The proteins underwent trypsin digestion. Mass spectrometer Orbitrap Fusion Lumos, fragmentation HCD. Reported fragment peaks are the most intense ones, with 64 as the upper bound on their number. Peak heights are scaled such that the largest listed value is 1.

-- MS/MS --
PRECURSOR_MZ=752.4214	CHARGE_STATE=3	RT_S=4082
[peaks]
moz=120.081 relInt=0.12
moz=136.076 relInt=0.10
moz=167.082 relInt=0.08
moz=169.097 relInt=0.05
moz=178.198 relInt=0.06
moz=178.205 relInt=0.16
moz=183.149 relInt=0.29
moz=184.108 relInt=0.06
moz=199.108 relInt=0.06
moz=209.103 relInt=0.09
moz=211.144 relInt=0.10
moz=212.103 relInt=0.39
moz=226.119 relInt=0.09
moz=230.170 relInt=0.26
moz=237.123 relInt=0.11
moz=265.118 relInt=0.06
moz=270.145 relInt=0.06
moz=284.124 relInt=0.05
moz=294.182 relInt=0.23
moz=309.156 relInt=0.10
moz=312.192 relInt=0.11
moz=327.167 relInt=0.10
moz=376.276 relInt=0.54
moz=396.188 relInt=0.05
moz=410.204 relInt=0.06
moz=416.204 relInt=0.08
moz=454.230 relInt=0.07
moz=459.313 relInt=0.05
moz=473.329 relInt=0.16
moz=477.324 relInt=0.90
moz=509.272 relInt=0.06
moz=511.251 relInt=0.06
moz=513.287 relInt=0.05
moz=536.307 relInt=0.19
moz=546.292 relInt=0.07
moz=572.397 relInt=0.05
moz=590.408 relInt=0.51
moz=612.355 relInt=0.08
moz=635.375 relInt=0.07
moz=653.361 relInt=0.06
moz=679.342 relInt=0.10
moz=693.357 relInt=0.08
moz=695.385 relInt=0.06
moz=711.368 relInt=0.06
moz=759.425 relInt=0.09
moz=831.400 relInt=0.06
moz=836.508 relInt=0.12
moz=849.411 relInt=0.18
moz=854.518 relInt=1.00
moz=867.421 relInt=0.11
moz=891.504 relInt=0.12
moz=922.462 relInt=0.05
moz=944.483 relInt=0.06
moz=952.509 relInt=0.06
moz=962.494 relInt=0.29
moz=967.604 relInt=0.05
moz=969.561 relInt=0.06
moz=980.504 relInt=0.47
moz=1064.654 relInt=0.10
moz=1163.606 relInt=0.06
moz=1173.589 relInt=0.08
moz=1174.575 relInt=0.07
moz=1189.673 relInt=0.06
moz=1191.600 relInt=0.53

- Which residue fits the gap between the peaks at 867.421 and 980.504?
  The spacing comes out at 113.083. That corresponds to leucine or isoleucine (L/I), residue mass 113.084.

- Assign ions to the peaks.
  376.28: y1+, 477.32: y2+, 590.41: y3+, 854.52: y5+, 967.60: y6+, 1064.65: y7+, 199.11: b2+, 270.15: b3+, 454.23: b5+, 679.34: b7+, 867.42: b9+, 980.50: b10+, 1191.60: b12+, 459.31: y2-H2O+, 572.40: y3-H2O+, 836.51: y5-H2O+, 849.41: b9-H2O+, 962.49: b10-H2O+, 1173.59: b12-H2O+, 1174.58: b12-NH3+, 952.51: a10+, 1163.61: a12+, 169.10: int(PA), 183.15: int(LP-CO), 184.11: int(PN-CO), 211.14: int(LP), 212.10: int(PN), 226.12: int(PQ), 237.12: int(TY-CO), 265.12: int(TY), 294.18: int(PIT-H2O), 309.16: int(PNP), 312.19: int(PIT), 327.17: int(PQT), 410.20: int(PSPQ), 511.25: int(PSPQT), 136.08: imm(Y), 230.17: intact tag

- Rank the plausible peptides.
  {"TPAPSPQTSLPNPITYLTK(+229.16)": 0.99}

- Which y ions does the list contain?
  y1, y2, y3, y5, y6 and y7.

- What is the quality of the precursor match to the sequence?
  Error in ppm: +0.5 (calculated m/z 752.4210).

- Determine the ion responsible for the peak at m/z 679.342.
  mz=679.342; ion=b7+; description=the first 7 residues (TPAPSPQ), charge 1+

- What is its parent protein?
  NADH dehydrogenase [ubiquinone] 1 beta subcomplex subunit 10 (Ndufb10, Q9DCS9), residues 17 to 35.